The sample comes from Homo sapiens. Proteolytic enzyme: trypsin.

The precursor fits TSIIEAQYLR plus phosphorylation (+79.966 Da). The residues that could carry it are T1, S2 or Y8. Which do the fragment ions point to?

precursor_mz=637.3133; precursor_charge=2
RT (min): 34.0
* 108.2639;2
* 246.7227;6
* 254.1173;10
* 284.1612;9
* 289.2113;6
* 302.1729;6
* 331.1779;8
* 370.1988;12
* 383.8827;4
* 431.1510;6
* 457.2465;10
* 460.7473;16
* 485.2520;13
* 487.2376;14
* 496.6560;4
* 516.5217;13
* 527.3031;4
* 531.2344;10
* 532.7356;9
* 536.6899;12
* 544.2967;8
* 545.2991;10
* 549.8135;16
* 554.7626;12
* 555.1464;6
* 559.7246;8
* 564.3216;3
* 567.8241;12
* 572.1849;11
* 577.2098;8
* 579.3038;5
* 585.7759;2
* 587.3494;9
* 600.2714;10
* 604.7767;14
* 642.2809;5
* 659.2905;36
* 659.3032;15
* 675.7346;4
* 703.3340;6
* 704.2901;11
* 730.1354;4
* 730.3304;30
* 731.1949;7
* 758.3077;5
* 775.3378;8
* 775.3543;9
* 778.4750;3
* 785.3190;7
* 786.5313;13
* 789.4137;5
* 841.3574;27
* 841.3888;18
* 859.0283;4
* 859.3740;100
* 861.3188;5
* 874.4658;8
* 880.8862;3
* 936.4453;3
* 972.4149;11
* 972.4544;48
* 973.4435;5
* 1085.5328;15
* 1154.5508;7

Ion(s) y4 at 659.2905, y6 at 859.3740 and y7 at 972.4544: match for Y8, no match for S2. y4 at 659.2905, y6 at 859.3740 and y7 at 972.4544 can be explained by Y8 but not by T1. Result: site Y8, TSIIEAQY[Phospho]LR.

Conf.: 99%
Assignments:
531.23 y3
659.29 y4
730.33 y5
859.37 y6
972.45 y7
1085.53 y8
302.17 b3
544.30 b5
841.36 y6-18
1154.55 y9-18
284.16 b3-18